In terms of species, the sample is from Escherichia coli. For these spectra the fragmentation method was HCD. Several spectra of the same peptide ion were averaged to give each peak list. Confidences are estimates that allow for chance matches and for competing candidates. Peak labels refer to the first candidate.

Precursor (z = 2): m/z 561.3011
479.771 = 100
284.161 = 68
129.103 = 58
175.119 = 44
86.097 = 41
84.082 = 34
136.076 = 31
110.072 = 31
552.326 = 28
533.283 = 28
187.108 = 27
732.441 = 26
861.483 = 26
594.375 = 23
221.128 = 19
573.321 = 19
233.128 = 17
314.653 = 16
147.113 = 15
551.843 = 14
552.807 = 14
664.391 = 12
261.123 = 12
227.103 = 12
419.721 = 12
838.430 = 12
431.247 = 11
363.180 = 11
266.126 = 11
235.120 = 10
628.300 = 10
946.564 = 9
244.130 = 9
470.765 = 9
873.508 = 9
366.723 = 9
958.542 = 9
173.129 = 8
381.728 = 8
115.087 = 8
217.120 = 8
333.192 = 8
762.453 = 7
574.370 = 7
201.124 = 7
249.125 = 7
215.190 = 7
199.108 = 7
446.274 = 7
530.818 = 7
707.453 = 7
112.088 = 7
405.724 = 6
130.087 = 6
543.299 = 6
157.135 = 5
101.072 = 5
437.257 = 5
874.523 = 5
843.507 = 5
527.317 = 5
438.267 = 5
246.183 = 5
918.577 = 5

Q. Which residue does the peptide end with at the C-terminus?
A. R = arginine.

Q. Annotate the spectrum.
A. y(1) +R at 175.119, y(3) +TG at 333.192, y(4) +L at 446.274, y(5) +K at 574.370, y(7) +GT at 732.441, y(7)++ at 366.723, y(8) +E at 861.483, y(8)++ at 431.247, y(9) +P at 958.542, y(9)++ at 479.771, b(2) +YP at 261.123, y(9)-H2O++ at 470.765, a(2) at 233.128, immonium K-NH3 at 84.082, immonium L/I at 86.097, immonium R-NH3 at 112.088, immonium Y at 136.076

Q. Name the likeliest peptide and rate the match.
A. YPEGTKLTGR, probability 0.99

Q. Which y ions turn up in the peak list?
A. y1, y3, y4, y5, y7, y8 and y9.

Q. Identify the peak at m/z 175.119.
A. What appears at m/z 175.119 is y(1), namely the last residue (R), charge 1+.

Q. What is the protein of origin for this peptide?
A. Small ribosomal subunit protein bS1 (rpsA, P0AG67), residues 274 to 283.